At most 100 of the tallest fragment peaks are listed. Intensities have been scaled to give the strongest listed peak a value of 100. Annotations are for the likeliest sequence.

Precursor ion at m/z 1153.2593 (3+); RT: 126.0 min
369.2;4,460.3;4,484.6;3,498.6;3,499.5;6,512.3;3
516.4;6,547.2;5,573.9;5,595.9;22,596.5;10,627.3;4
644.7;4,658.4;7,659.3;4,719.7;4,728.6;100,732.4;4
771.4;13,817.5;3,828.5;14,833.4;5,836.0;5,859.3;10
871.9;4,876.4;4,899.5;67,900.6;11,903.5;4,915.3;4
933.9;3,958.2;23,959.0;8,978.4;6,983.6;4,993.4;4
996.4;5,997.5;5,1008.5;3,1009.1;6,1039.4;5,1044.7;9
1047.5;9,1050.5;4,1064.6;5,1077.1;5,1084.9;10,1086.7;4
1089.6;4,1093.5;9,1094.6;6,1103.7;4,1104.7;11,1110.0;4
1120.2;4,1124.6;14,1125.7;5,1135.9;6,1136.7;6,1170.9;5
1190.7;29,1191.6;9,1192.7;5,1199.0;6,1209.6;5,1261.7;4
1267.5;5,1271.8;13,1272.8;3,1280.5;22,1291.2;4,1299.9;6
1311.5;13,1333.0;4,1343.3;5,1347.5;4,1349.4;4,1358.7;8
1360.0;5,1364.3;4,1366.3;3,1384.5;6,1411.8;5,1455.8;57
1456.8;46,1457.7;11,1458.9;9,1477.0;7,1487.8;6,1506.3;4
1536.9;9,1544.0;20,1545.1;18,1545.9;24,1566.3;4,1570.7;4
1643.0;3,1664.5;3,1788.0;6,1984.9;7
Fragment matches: y3 = 369.2 | y10(2+) = 595.9 | b5 = 658.4 | b5 iso1 = 659.3 | y13(2+) = 728.6 | b6 = 771.4 | b7 = 828.5 | y15(2+) = 836.0 | y7 = 859.3 | b8 = 899.5 | b8 iso1 = 900.6 | y17(2+) = 958.2 | y8 = 996.4 | y9 = 1093.5 | y9 iso1 = 1094.6 | b11 = 1124.6 | y10 = 1190.7 | y10 iso1 = 1191.6 | y11 = 1261.7 | b12 = 1271.8 | b12 iso1 = 1272.8 | y24(2+) = 1280.5 | b25-H2O(2+) = 1291.2 | y12 = 1358.7 | b26(2+) = 1364.3 | y13 = 1455.8 | y30(2+) = 1536.9 | b15 = 1544.0 | b15 iso1 = 1545.1 | b17 = 1788.0
Shortlist: {"[TMT6plex]-VGGTNLGAPGAFGQSPFSQPPAPPHQNTFPPR": "very high, 99%"}
Modified residues: a TMT 6/10/11-plex tag on the N-terminus
Elemental formula: C154[13C]4H234N43[15N]O44
Mass error: +0.9 ppm
Intensity explained: 55%
Bonds covered: 18 of 31
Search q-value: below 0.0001
From protein: Far upstream element-binding protein 3 (FUBP3, Q96I24)
Location: 425-456
Species: Homo sapiens
Neutral mass: 3456.756 Da

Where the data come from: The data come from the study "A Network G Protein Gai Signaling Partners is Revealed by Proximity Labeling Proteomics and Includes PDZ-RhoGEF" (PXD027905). Sample source (organism): Homo sapiens. The protease used was trypsin. Mass spectrometer: Orbitrap Fusion. Fragmentation method: CID. Fragment m/z values are accurate only to about 0.5.